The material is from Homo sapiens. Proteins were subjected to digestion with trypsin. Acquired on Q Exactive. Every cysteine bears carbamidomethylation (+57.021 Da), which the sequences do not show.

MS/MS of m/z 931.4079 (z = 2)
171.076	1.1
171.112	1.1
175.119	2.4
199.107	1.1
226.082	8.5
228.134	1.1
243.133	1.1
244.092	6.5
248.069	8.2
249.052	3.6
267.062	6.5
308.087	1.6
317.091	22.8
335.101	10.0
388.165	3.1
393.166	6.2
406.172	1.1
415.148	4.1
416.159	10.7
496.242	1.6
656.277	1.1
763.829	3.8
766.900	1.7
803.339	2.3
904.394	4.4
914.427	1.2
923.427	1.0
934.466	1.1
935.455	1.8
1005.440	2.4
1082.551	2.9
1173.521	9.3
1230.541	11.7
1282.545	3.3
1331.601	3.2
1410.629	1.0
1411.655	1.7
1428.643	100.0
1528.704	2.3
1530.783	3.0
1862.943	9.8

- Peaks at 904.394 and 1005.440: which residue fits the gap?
  The gap is 101.046, which matches threonine (T), residue mass 101.048.

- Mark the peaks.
  m/z 496.242: y4
m/z 656.277: y5 +C
m/z 803.339: y6 +F
m/z 904.394: y7 +T
m/z 1005.440: y8 +T
m/z 1173.521: y10 +PA
m/z 1230.541: y11 +G
m/z 1331.601: y12 +T
m/z 1428.643: y13 +P
m/z 248.069: b2 +SC
m/z 335.101: b3 +S
m/z 1410.629: y13-H2O
m/z 317.091: b3-H2O
m/z 416.159: b4-H2O
m/z 171.112: int PT-CO
m/z 199.107: int PT

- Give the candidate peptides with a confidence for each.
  {"SCSVPTGPATTFCSFDK": "very high"}